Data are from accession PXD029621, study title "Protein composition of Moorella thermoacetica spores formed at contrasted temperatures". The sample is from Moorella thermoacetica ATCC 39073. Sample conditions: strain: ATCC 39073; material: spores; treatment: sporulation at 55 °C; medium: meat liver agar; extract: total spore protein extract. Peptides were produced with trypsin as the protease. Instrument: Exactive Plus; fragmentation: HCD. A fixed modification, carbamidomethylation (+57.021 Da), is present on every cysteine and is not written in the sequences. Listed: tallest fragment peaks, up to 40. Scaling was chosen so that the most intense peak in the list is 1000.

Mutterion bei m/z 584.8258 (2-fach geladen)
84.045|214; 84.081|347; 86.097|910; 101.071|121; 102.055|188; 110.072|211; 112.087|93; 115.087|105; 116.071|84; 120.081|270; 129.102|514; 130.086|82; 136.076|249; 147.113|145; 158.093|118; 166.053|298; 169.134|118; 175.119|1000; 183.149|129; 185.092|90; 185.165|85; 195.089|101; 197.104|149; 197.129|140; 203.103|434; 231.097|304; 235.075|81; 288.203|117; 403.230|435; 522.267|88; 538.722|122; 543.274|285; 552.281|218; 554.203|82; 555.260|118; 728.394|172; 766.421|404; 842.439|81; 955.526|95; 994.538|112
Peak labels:
imm. E-H2O: 84.05
imm. L/I: 86.10
imm. E: 102.06
imm. R-NH3: 112.09
y1-NH3: 158.09
y1: 175.12
b2-NH3: 197.10
y3: 403.23
y6: 728.39
b7: 766.42
y7: 842.44
y8: 955.53
b9: 994.54
Interpretation: GRLNPLDVER
Probability correct: 0.99
Alternative assignments: nothing close
Formula: C49H85N17O16 | Calculated monoisotopic mass: 1167.6360 Da | Precursor error: +0.9 ppm | Matched intensity: 45% | Bond coverage: 5 of 9 | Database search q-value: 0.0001